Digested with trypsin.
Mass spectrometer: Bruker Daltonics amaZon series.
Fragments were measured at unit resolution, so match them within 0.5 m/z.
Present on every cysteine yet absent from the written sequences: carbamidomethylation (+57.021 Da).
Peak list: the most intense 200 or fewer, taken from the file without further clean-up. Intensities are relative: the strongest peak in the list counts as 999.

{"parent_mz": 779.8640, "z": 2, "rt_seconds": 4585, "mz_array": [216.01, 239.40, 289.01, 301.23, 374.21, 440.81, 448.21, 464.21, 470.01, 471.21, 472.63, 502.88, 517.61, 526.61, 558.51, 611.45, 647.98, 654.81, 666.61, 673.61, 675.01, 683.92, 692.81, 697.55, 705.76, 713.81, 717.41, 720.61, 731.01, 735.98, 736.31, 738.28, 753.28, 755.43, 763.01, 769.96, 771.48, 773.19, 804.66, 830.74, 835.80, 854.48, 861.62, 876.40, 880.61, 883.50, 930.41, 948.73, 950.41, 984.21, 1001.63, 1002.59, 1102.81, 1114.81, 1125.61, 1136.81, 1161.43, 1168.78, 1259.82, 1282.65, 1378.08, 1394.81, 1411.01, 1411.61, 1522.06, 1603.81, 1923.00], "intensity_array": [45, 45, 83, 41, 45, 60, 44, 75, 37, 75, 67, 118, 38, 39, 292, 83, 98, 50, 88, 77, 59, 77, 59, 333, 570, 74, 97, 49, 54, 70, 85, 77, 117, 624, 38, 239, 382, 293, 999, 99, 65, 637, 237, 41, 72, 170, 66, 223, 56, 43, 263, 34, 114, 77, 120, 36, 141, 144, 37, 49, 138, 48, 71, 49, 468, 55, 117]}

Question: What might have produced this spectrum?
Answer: KTASGLFVGSGYNEE
Probability correct: 99%
Could also be: none in contention

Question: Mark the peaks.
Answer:
mz,ion
301.23,b3
374.21,y3-NH3
558.51,b6
611.45,y5
697.55,b14-H2O^2
705.76,b7
755.43,y7
804.66,b8
854.48,y8
861.62,b9
948.73,b10
1001.63,y9
1002.59,y9+i
1114.81,y10
1168.78,b12
1394.81,b14-NH3